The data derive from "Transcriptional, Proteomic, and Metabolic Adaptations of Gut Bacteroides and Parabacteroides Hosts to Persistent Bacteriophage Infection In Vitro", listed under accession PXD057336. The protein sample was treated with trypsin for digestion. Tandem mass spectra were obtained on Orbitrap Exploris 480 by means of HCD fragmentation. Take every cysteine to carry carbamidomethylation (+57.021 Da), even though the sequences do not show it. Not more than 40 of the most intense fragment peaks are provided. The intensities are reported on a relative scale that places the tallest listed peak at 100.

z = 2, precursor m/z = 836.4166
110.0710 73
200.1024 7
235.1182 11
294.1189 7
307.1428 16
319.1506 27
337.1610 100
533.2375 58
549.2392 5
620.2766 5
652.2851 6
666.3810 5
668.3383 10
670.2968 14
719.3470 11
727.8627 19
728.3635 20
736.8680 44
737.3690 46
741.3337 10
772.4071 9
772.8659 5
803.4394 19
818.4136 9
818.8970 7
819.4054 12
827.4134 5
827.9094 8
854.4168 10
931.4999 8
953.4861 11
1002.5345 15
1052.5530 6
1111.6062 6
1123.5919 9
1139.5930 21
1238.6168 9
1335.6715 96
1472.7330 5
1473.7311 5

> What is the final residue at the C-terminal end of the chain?
K, lysine.

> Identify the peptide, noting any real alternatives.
{"AQHPDAVVLAHPECK": 0.99}

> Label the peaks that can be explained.
110.0710: Imm-H | 200.1024: b2 | 235.1182: internal HP | 307.1428: y2 | 319.1506: b3-H2O | 337.1610: b3 | 533.2375: y4 | 549.2392: b5 | 620.2766: b6 | 652.2851: y5-H2O | 668.3383: y12++ | 670.2968: y5 | 719.3470: b7 | 727.8627: y13-H2O++ | 728.3635: y13-H2O++ 13C | 736.8680: y13++ | 737.3690: y13++ 13C | 741.3337: y6 | 818.4136: b8 | 827.4134: p-H2O++ | 827.9094: p-NH3++ | 854.4168: y7 | 931.4999: b9 | 953.4861: y8 | 1002.5345: b10 | 1052.5530: y9 | 1123.5919: y10 | 1139.5930: b11 | 1238.6168: y11 | 1335.6715: y12 | 1472.7330: y13 | 1473.7311: y13 13C